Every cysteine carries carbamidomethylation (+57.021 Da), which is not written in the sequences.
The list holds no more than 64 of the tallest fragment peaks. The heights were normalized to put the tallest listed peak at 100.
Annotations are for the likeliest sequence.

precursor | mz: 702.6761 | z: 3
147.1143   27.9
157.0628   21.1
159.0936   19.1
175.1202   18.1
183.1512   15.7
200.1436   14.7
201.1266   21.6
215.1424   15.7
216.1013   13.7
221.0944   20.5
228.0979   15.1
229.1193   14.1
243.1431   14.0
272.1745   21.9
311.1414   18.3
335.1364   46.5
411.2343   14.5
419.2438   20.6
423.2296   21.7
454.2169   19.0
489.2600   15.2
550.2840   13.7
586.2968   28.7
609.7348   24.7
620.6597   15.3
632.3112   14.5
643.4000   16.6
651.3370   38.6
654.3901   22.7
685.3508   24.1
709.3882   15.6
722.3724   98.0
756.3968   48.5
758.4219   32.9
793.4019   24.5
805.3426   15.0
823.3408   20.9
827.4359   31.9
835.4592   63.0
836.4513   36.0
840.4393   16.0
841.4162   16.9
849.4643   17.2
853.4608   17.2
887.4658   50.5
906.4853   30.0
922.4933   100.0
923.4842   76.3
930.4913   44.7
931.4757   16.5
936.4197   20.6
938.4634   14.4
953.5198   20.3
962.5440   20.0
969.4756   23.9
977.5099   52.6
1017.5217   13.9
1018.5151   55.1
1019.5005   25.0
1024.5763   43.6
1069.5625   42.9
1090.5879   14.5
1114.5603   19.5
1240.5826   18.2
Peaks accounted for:
y1: 147.11
y3: 423.23
y4: 586.30
y5: 685.35
y6: 756.40
y7: 827.44
b7: 823.34
b8: 936.42
y8-NH3: 938.46
Match: DPTNMTYITNQAAVYFEK, highly likely, 90%
Modifications: none; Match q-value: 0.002; Protein: Stress-induced-phosphoprotein 1 (STIP1, P31948); Observed mass: 2105.006 Da; Termini: one end was not made by the enzyme; Stretches of unproven order: D1-Y7, T9-Q11, F16-E17

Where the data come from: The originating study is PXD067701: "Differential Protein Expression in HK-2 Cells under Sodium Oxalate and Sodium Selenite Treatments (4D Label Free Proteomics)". Species: Homo sapiens. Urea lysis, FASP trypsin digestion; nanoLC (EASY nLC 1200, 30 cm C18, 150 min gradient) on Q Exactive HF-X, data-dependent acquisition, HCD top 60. Recorded for this sample: strain: HK-2; material: cells. Cleavage enzyme: trypsin. The data were collected using HCD fragmentation.